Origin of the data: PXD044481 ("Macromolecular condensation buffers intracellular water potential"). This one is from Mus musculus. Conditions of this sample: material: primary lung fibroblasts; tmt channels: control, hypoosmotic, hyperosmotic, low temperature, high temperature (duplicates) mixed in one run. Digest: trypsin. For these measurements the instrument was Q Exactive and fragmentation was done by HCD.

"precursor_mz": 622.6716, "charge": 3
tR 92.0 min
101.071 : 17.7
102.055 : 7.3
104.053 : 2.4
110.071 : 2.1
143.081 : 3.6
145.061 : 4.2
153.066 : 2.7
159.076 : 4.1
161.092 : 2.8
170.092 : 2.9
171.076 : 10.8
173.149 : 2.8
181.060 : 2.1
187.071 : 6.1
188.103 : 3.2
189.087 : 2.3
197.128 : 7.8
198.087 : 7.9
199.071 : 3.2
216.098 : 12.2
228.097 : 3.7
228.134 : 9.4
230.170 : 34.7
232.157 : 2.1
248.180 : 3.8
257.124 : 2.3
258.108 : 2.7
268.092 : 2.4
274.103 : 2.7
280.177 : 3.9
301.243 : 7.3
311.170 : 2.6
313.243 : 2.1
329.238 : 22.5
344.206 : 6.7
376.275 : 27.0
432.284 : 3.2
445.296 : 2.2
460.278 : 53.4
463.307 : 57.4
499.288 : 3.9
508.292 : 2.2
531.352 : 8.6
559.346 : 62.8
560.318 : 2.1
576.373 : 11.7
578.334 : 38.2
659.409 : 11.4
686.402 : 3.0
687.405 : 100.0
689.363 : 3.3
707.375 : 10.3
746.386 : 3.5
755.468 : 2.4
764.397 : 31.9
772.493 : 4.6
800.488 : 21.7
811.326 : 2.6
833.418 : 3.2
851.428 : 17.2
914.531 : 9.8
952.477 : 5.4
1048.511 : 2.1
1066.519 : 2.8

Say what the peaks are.
376.275 y_1 +K(+229.16), 463.307 y_2 +S, 232.157 y_2^2+, 578.334 y_3 +D, 707.375 y_4 +E, 764.397 y_5 +G, 851.428 y_6 +S, 952.477 y_7 +T, 1066.519 y_8 +N, 329.238 b_1 +(+229.16)-V, 460.278 b_2 +M, 559.346 b_3 +V, 687.405 b_4 +Q, 800.488 b_5 +I, 914.531 b_6 +N, 445.296 y_2-H2O, 560.318 y_3-H2O, 689.363 y_4-H2O, 746.386 y_5-H2O, 833.418 y_6-H2O, 1048.511 y_8-H2O, 301.243 a_1, 432.284 a_2, 531.352 a_3, 659.409 a_4, 772.493 a_5, 145.061 int(SG), 159.076 int(GE-CO), 161.092 int(TS-CO), 171.076 int(TS-H2O), 187.071 int(GE), 188.103 int(NT-CO), 189.087 int(TS), 198.087 int(NT-H2O), 216.098 int(NT), 228.134 int(VQ), 274.103 int(SGE), 101.071 Imm-Q, 102.055 Imm-E, 104.053 Imm-M, 230.170 cleaved tag

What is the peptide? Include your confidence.
(+229.16)-VMVQINTSGEDSK(+229.16) (0.99)